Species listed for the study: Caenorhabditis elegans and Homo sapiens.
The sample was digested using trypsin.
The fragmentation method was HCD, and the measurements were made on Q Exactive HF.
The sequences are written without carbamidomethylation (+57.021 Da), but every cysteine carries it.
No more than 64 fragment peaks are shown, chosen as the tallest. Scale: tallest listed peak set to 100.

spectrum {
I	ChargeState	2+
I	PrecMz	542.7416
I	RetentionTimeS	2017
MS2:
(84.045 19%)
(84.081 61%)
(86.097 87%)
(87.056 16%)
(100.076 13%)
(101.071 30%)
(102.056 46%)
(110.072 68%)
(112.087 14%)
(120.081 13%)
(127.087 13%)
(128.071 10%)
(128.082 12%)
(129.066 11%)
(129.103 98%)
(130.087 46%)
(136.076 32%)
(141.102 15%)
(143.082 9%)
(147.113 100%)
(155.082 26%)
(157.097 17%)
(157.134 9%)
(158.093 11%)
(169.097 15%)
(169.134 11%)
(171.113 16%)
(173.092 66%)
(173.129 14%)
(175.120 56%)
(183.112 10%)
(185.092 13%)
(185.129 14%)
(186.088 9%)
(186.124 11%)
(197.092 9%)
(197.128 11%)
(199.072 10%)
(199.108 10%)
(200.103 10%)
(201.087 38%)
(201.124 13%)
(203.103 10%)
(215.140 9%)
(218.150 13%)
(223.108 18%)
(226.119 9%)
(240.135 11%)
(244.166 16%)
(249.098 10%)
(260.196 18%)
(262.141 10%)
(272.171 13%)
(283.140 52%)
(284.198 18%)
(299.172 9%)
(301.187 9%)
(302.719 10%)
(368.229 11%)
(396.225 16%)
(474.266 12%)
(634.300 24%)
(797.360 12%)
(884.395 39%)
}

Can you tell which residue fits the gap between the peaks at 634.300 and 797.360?
The interval measures 163.060 and matches tyrosine (Y), residue mass 163.063.

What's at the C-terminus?
Arginine (R).

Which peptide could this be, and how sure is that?
AESYCEAVR (0.99)

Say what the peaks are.
84.045 immonium E-H2O | 102.056 immonium E | 112.087 immonium R-NH3 | 136.076 immonium Y | 158.093 y1-NH3 | 173.092 a2 | 175.120 y1 | 201.087 b2 | 474.266 y4 | 634.300 y5 | 797.360 y6 | 884.395 y7